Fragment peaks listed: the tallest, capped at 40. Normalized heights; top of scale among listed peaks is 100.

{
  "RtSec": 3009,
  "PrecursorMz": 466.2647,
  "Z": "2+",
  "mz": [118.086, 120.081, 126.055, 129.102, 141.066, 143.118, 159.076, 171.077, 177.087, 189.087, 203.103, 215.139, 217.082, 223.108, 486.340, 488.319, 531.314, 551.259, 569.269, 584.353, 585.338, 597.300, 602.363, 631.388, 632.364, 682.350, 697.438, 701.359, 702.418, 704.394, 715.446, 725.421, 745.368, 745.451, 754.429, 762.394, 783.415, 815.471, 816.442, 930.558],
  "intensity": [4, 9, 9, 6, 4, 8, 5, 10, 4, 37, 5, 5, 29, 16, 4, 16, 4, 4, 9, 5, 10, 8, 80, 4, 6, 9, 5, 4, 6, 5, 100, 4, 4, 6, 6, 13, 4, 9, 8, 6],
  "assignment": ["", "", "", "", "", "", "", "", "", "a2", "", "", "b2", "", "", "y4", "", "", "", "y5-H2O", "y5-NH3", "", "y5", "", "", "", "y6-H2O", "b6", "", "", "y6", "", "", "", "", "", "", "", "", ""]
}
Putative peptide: SEINTRVI - 85% or DTLNTVRI - 10%
PTMs: none; Formula: C39H70N12O14; Intensity explained: 58%; Backbone bonds with an ion: 4 of 7; Protein: Polypeptide N-acetylgalactosaminyltransferase 5 (GALNT5, Q7Z7M9); Organism: Homo sapiens

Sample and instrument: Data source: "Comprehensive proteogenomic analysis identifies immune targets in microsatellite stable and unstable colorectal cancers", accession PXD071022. Material from Homo sapiens was analysed. The sample: material: primary tumor tissue (large intestine); clinical group: mucinous adenocarcinoma; extract: HLA class I peptides (W6/32 immunoprecipitation). Enzyme field: none; sample not digested. The instrument was Orbitrap Ascend.